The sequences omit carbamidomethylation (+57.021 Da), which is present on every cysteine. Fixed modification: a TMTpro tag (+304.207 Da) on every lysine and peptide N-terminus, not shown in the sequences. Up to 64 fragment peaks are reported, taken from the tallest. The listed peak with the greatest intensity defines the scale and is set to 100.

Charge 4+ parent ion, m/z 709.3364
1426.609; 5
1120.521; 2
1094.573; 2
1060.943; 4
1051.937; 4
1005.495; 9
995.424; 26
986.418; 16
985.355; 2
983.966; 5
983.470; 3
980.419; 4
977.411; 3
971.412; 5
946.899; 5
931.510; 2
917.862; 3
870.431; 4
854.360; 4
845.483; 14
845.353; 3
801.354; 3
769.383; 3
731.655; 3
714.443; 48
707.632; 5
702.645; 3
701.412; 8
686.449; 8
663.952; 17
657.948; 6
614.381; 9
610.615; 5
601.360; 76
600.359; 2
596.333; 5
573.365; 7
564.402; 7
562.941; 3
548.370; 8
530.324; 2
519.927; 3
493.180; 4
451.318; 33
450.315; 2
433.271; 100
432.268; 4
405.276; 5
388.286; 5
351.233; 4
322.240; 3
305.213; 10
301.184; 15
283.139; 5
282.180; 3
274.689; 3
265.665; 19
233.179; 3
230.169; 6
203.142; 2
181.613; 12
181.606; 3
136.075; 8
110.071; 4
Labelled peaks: y1+ +K (451.32), y2+ +Y (614.38), y3+ +S (701.41), y6+ +GSC (1005.50), y7+ +D (1120.52), y12++ (854.36), y14++ +GQ (946.90), y15++ +P (995.42), y16++ +M (1060.94), b1+ +Q (433.27), b2+ +P (530.32), b3+ +A (601.36), b4+ +I (714.44), b5+ +M (845.48), y12-H2O++ (845.35), y15-H2O++ (986.42), y16-H2O++ (1051.94), a1+ (405.28), a3+ (573.37), a4+ (686.45), int(PAI) (282.18), int(PGQ) (283.14), imm Y (136.08), cleaved tag (305.21)
Best match: QPAIMPGQSYGLEDGSCSYK with a calcium ion in place of two protons (+37.947 Da) (unlocalised), probable, 90%
Protein match: Heterogeneous nuclear ribonucleoprotein L (HNRNPL, P14866); Taxon: Homo sapiens; Observed mass: 2833.316 Da

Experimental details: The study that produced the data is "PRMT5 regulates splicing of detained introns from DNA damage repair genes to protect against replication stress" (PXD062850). Origin (species): Homo sapiens. Experimental condition: material: Merkel cell carcinoma cells. Enzyme: trypsin. Acquired on Orbitrap Eclipse with HCD.